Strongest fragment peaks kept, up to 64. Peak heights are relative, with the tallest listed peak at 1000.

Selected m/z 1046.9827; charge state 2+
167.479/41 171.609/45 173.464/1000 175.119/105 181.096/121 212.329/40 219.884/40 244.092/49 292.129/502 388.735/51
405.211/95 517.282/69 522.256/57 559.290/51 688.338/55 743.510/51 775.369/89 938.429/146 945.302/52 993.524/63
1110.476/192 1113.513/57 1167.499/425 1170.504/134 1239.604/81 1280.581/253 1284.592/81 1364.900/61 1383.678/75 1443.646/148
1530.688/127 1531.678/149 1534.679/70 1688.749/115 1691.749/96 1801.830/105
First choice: YQLSASYLGGDYSAANQER
Confidence in the match: 0.99
Calculated mass: 2091.9498 Da
Bond coverage: 11 of 18
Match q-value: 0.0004
Observed mass: 2091.951 Da
Peak identities: y1 at 175.12, b2 at 292.13, b3 at 405.21, y6 at 688.34, y7 at 775.37, y8 at 938.43, y10 at 1110.48, y11 at 1167.50, y12 at 1280.58, y13 at 1443.65, y14 at 1530.69, y14 isotope at 1531.68, y16 at 1688.75, y17 at 1801.83

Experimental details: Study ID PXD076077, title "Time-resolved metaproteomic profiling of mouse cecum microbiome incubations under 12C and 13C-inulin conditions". Peptides were produced with trypsin as the protease. MS/MS on Orbitrap Fusion, fragmentation by HCD.